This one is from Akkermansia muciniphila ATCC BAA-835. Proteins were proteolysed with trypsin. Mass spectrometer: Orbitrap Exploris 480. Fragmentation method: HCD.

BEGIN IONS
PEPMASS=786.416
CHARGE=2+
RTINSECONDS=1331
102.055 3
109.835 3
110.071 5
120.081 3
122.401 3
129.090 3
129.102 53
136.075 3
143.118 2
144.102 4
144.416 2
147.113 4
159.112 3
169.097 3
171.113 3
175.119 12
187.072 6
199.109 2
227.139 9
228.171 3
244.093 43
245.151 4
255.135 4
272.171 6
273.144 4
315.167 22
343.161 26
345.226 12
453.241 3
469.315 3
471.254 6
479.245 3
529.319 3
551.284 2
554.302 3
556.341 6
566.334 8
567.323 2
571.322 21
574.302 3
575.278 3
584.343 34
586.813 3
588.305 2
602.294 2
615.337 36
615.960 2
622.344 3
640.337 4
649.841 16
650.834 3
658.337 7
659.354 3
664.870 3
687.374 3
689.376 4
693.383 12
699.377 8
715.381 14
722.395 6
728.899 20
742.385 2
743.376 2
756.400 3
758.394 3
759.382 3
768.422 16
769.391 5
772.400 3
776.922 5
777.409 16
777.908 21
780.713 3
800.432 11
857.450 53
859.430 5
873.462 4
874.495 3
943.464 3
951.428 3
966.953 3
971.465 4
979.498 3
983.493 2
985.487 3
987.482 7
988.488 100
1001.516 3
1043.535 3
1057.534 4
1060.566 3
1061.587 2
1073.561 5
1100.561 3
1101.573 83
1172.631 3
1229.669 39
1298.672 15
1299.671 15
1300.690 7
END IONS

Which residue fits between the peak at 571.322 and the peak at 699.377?
The spacing of 128.055 matches glutamine (Q), whose residue mass is 128.059.

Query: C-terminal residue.
Arginine (R).

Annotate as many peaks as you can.
- y1, 175.12
- y3, 345.23
- y5, 571.32
- y6, 699.38
- y7, 800.43
- y8, 857.45
- y9, 988.49
- y10, 1101.57
- y10^2, 551.28
- y11, 1229.67
- y11^2, 615.34
- y12^2, 664.87
- y13^2, 693.38
- y14^2, 728.90
- b2, 187.07
- b3, 244.09
- b4, 343.16
- b5, 471.25
- b6, 584.34
- b7, 715.38
- b8, 772.40
- b9, 873.46
- b10, 1001.52
- y5-NH3, 554.30
- y9-NH3, 971.47
- b5-H2O, 453.24
- b6-H2O, 566.33
- b6-NH3, 567.32
- b10-H2O, 983.49
- a4, 315.17
- prec-H2O^2, 777.41
- prec-NH3^2, 777.91
- int. GI-CO, 143.12
- int. GI, 171.11
- int. VK, 228.17
- immonium E, 102.06

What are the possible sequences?
DAGVKIMGTQPEGIR
Confidence in the match: 99%

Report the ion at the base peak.
The identity of the m/z 988.488 peak is y9: the last 9 residues (MGTQPEGIR), charge 1+.

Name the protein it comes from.
Carbamoyl phosphate synthase large chain (carB_2, A0A6N2T1A2), residues 649 to 663; the same sequence is also encoded elsewhere (other genes: 1).

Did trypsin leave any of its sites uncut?
Missed cleavage count: 1; located after K5.